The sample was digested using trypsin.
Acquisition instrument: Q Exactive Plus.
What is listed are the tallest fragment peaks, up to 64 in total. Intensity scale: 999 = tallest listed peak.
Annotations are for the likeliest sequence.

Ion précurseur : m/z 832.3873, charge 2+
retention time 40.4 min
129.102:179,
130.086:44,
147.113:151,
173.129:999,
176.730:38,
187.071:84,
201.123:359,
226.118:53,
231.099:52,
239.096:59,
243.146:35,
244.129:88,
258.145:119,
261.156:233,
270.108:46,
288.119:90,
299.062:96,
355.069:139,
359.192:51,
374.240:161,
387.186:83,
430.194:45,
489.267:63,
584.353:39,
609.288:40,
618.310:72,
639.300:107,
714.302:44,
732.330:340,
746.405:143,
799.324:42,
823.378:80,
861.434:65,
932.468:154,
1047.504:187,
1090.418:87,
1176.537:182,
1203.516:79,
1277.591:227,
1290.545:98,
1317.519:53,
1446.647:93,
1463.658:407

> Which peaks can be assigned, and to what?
[(173.13, "a2"), (1463.66, "y13"), (201.12, "b2"), (732.33, "y13^2"), (261.16, "y2"), (1277.59, "y11"), (1047.50, "y9"), (1176.54, "y10"), (129.10, "y1-18"), (374.24, "y3"), (932.47, "y8"), (147.11, "y1"), (746.41, "y6"), (258.15, "b3"), (639.30, "y11^2"), (1290.55, "b12"), (288.12, "GET internal"), (244.13, "y2-17"), (187.07, "GE internal"), (387.19, "b4"), (823.38, "precursor-18^2"), (618.31, "y5"), (861.43, "y7"), (489.27, "y4"), (231.10, "ET internal"), (359.19, "a4"), (270.11, "GET-18 internal"), (430.19, "DADK internal"), (714.30, "b7-18"), (130.09, "y1-17"), (243.15, "y2-18")]

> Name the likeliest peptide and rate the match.
TVGETEDADKEDINK
Est. probability: 99%